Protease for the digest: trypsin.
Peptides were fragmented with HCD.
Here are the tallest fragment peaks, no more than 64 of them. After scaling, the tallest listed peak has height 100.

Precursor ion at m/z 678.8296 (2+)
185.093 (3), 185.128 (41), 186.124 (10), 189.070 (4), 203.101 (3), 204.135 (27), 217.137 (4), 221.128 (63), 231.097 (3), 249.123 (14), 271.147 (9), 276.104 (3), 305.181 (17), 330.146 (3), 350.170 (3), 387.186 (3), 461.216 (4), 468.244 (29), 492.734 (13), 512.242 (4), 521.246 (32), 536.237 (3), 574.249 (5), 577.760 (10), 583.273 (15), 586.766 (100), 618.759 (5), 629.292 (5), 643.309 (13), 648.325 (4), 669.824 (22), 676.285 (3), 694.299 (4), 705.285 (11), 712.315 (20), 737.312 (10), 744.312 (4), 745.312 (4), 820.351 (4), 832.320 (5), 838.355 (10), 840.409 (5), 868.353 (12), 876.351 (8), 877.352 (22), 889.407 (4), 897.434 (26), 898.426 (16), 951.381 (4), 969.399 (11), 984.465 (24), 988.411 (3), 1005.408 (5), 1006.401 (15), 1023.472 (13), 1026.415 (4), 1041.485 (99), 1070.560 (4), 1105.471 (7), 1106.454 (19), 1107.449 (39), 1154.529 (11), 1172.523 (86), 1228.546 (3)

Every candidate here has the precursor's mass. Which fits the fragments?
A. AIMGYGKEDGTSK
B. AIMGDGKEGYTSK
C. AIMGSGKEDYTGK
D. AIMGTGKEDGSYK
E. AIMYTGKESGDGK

C - AIMGSGKEDYTGK.

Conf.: very strong, 99%
Ion assignments: y11 2+ (586.766), y10 (1041.485), y11 (1172.523), b2 (185.128), y10 2+ (521.246), y4 (468.244), y2 (204.135), y8 (897.434), y9 (984.465), p-H2O 2+ (669.824), y6 (712.315), y3 (305.181), y5 (583.273), y12 2+ (643.309), y10-H2O (1023.472), y9 2+ (492.734), y11-H2O 2+ (577.760), y2-H2O (186.124), y7 (840.409), y6-H2O (694.299), b9 (889.407), y10-H2O 2+ (512.242), int. MG (189.070), int. MGS (276.104), int. KEDY (536.237)